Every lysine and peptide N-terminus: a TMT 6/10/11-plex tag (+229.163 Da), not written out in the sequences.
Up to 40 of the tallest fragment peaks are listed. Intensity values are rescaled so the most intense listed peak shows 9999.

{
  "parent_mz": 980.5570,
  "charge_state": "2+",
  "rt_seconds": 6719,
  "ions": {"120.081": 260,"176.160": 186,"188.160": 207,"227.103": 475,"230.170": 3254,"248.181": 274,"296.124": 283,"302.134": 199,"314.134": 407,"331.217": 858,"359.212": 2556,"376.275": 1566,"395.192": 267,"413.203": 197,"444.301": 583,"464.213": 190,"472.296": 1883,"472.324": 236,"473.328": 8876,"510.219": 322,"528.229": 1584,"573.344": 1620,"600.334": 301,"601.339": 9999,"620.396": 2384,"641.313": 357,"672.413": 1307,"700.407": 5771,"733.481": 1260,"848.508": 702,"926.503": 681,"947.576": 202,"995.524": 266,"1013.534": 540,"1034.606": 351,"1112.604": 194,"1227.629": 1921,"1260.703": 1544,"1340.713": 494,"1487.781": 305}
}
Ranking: {"ELEVPESVDIFPK": "very high, 99%"}
Modified residues: only the fixed ones | Formula: C85[13C]8H148N16[15N]2O27 | Calculated mass: 1959.0970 Da | Error: +1.2 ppm | Explained intensity: 96% | Protein: Protein unc-13 homolog 4B (stac, Q9VBY8) | Organism: Drosophila melanogaster
Fragment ions:
Imm-F 120.081
internal PE 227.103
whole tag 230.170
internal PES-H2O 296.124
internal SVD 302.134
internal PES 314.134
a1 331.217
b1 359.212
y1 376.275
internal VPES 413.203
a2 444.301
b2 472.296
y2 473.328
internal PESVD 528.229
a3 573.344
b3 601.339
y3 620.396
internal PESVDI 641.313
a4 672.413
b4 700.407
y4 733.481
y5 848.508
b6 926.503
y6 947.576
b7-H2O 995.524
b7 1013.534
y7 1034.606
b8 1112.604
b9 1227.629
y9 1260.703
b10 1340.713
b11 1487.781

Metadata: Taxonomy: Drosophila melanogaster. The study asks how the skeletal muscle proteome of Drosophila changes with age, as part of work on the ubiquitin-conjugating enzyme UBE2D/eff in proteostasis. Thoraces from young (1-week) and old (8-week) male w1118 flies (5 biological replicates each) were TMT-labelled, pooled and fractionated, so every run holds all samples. Protease for the digest: trypsin. The mass spectrometer used was Orbitrap Fusion, with HCD as the fragmentation method.